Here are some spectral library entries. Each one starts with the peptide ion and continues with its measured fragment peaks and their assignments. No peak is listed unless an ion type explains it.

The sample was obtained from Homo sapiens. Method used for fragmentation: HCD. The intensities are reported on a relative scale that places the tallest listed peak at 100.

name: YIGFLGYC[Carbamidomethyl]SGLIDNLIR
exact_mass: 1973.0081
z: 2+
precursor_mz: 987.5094
msms:
- [136.0755, 26, "imm Y"]
- [175.1190, 11, "y1"]
- [249.1604, 32, "a2"]
- [277.1550, 22, "b2"]
- [318.1808, 25, "int(IGF)"]
- [334.1762, 23, "b3"]
- [453.2517, 25, "a4"]
- [481.2470, 13, "b4"]
- [515.3294, 30, "y4"]
- [630.3547, 13, "y5"]
- [743.4409, 5, "y6"]
- [839.4954, 11, "y7-NH3"]
- [913.5392, 19, "y8"]
- [1000.5818, 36, "y9"]
- [1160.6105, 52, "y10"]
- [1323.6760, 23, "y11"]
- [1380.6942, 100, "y12"]
- [1493.7839, 41, "y13"]
- [1697.8549, 25, "y15"]
P(correct): 99%